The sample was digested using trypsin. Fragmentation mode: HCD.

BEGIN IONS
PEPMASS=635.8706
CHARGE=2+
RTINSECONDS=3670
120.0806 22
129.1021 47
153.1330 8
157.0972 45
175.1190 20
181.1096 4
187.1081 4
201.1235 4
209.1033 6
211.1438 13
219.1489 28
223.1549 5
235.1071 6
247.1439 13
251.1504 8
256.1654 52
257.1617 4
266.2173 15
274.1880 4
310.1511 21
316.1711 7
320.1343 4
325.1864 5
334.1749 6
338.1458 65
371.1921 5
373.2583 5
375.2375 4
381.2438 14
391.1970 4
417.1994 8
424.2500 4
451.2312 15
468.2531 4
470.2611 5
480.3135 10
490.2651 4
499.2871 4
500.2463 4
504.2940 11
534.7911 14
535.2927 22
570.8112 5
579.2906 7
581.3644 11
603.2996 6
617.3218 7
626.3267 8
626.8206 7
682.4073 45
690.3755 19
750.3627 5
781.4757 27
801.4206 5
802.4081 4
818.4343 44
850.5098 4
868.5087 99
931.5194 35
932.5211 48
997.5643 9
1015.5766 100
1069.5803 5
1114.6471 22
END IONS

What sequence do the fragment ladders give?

Neutral precursor mass: 1269.727 Da, from m/z 635.8706 at charge 2+.

y series, read from the C-terminus, beginning at water plus a proton (19.018):
y1 153.1330: +134.1152 = K(+6.02)
y2 266.2173: +113.0843 = L/I
y3 381.2438: +115.0265 = D
y4 480.3135: +99.0697 = V
y5 581.3644: +101.0509 = T
y6 682.4073: +101.0429 = T
y7 781.4757: +99.0684 = V
y8 868.5087: +87.0330 = S
y9 1015.5766: +147.0679 = F
y10 1114.6471: +99.0705 = V
From the final y ion to the full peptide (MH+): 156.09 = tentatively R, or G + V, order unknown

From the N-terminus, the b series, with one proton (1.007) as its origin:
b ion 157.0972: +156.0899 = tentatively R, or G + V, order unknown
b ion 256.1654: +99.0682 = V
b ion 490.2651: +234.0997 = tentatively A + Y, or F + S, or H + P, order unknown
b ion 690.3755: +200.1104 = tentatively L/I + S, or T + V, order unknown

What the steps support is <156.0899>VFSVTTVDLK[Label:13C(6)]; they leave the rest open. Read L as L or I.

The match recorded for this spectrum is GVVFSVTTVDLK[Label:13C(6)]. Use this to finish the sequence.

GV accounts for the 156.0899 gap (calc. 156.090).
Total: 1269.728 Da calculated, 1269.727 Da from the precursor.

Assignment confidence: 0.99
Fragment matches: 120.0806 (Imm-F), 129.1021 (a2+), 153.1330 (y1+), 157.0972 (b2+), 187.1081 (int(SV)), 201.1235 (int(VT)), 219.1489 (int(VF-CO)), 235.1071 (int(FS)), 247.1439 (int(VF)), 256.1654 (b3+), 266.2173 (y2+), 316.1711 (int(VFS-H2O)), 334.1749 (int(VFS)), 381.2438 (y3+), 417.1994 (int(TTVD)), 480.3135 (y4+), 490.2651 (b5+), 499.2871 (y9-H2O++), 581.3644 (y5+), 682.4073 (y6+), 690.3755 (b7+), 781.4757 (y7+), 868.5087 (y8+), 997.5643 (y9-H2O+), 1015.5766 (y9+), 1114.6471 (y10+)